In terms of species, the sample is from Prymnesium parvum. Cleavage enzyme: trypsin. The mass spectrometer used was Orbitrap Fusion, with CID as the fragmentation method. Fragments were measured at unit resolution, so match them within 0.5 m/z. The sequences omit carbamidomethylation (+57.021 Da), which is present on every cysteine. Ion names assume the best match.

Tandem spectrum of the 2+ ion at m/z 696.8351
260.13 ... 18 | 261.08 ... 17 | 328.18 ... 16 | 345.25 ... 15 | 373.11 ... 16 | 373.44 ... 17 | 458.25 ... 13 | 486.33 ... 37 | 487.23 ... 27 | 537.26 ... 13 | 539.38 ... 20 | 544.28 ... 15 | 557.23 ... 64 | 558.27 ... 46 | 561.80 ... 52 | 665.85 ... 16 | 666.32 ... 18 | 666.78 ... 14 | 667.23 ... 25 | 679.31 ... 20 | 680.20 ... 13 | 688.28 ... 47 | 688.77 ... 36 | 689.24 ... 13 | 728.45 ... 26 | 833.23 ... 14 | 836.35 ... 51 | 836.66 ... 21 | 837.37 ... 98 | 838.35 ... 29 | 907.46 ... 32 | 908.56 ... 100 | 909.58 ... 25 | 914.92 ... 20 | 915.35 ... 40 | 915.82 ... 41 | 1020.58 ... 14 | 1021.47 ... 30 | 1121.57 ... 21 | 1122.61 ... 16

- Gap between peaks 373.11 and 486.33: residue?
  gap=113.22; residue=leucine or isoleucine (L/I); residue mass=113.08

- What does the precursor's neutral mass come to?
  Take the m/z, subtract 1.00728, multiply what remains by 2, and you get 1391.656 Da.

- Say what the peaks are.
  b6 at 557.23, y7 at 836.35, precursor-H2O(2+) at 688.28, b5 at 486.33, precursor-NH3(2+) at 688.77, y8 at 907.46, b6-H2O at 539.38, b3 at 260.13, y5 at 666.32, b4 at 373.11, a4 at 345.25, y9 at 1020.58, a5 at 458.25, y4 at 537.26

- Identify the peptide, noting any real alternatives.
  1. SGDIIAGLECTEK - 99%